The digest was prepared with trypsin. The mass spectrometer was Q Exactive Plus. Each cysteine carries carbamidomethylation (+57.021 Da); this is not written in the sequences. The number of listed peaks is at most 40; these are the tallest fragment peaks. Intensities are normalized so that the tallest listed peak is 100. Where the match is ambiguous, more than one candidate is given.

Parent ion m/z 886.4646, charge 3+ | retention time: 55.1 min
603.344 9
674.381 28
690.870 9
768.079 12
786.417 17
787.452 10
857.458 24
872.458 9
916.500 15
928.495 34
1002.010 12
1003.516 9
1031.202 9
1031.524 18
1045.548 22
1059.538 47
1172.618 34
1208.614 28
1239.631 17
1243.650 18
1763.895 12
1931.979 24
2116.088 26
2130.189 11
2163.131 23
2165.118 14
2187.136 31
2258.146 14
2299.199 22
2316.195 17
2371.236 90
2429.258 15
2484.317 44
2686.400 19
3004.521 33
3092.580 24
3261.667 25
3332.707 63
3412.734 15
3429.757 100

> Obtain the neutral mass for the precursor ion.
First m/z − 1.00728, then × 3: 2656.372 Da.

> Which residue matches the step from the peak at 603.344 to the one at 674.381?
The interval measures 71.037 and matches alanine (A), residue mass 71.037.

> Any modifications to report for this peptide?
Negative.

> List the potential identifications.
1. EVLEALANERNPLYEEIADVTIR, almost certain

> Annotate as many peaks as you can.
603.344 -> y5 | 674.381 -> y6 | 916.500 -> y8 | 1045.548 -> y9 | 1208.614 -> y10 | 1931.979 -> y16 | 1002.010 -> y17^2 | 2116.088 -> y18 | 2187.136 -> y19 | 2316.195 -> y20 | 2429.258 -> y21 | 1239.631 -> b11
Likely also present: LPAGLSSQILLQRPDIMEAEHALMAANANIGAAR [z=4] - 786.417 -> y8 | 857.458 -> y9 | 928.495 -> y10 | 1059.538 -> y11 | 1172.618 -> y12 | 1243.650 -> y13 | 2163.131 -> b20 | 2371.236 -> b22 | 2484.317 -> b23 | 2686.400 -> b25 | 3004.521 -> y28 | 3261.667 -> y31 | 3332.707 -> y32 | 3429.757 -> y33